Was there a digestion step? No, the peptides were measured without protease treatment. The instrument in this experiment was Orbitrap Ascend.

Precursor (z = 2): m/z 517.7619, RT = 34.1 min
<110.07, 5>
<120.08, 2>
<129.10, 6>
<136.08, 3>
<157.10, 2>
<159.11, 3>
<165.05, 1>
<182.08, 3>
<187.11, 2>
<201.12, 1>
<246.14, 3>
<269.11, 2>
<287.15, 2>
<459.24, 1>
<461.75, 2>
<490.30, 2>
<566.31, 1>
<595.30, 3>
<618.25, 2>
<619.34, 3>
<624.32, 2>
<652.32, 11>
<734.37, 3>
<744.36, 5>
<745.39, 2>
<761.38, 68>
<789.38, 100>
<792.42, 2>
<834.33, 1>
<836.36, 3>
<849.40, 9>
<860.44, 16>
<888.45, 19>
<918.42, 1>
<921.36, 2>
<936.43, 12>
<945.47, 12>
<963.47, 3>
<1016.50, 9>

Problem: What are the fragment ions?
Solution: b6 = 789.38; a6 = 761.38; b7 = 888.45; b8 = 945.47; b5 = 652.32; int VG-CO = 129.10; imm(H) = 110.07; y3 = 246.14; imm(Y) = 136.08; b4 = 595.30; imm(F) = 120.08; int VG = 157.10; a5 = 624.32; b2-NH3 = 287.15

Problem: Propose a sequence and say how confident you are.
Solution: FRYQGHVGA - confident